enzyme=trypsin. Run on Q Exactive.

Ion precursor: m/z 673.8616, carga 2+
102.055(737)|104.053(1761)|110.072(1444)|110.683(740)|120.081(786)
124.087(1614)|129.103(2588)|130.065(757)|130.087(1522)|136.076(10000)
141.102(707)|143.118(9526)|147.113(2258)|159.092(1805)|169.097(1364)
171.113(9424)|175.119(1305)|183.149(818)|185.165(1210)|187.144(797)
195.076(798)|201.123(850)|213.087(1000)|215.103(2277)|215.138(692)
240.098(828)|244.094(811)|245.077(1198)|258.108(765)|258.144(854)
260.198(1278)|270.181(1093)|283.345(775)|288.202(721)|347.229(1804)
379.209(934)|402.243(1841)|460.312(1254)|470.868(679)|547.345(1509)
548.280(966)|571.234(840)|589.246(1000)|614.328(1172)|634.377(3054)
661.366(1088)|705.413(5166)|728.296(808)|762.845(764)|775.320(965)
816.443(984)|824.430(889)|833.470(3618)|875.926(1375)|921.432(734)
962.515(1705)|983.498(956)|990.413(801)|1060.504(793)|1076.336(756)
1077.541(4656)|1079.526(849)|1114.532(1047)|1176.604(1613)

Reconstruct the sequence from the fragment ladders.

The precursor appears at m/z 673.8616 with charge 2+; its neutral mass is 1345.709 Da.

Reading the y ions from the C-terminus, with water plus a proton (19.018) as the start:
y1 147.113: +128.095 = K
y2 260.198: +113.085 = L/I
y3 347.229: +87.031 = S
y4 460.312: +113.083 = L/I
y5 547.345: +87.033 = S
y6 634.377: +87.032 = S
y7 705.413: +71.036 = A
y8 833.470: +128.057 = Q
y9 962.515: +129.045 = E
y10 1077.541: +115.026 = D
y11 1176.604: +99.063 = V
MH+ - last y ion: 170.11 = a mass that would fit A + V, or G + L/I

b ions in order from the N-terminus, measured from a proton (1.007):
b2 171.113: +170.106 = a mass that would fit A + V, or G + L/I
b3 270.181: +99.068 = V

Partial sequence: [170.106 Da]VDEQASSLSLK. Leu and Ile weigh the same, so both are written L.

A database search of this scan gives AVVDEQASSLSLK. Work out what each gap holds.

170.106: AV, 170.106 by calculation
Total: 1345.709 Da calculated, 1345.709 Da from the precursor.

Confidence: 99%
Fragment matches: Imm-E = 102.055, y1-H2O = 129.103, y1-NH3 = 130.087, a2 = 143.118, y1 = 147.113, b2 = 171.113, internal-SL = 201.123, internal-VD = 215.103, internal-EQ-H2O = 240.098, internal-DE = 245.077, internal-EQ = 258.108, y2 = 260.198, b3 = 270.181, y3 = 347.229, y4 = 460.312, y5 = 547.345, y6 = 634.377, y7 = 705.413, y8-NH3 = 816.443, y8 = 833.470, y9 = 962.515, y10 = 1077.541, y11 = 1176.604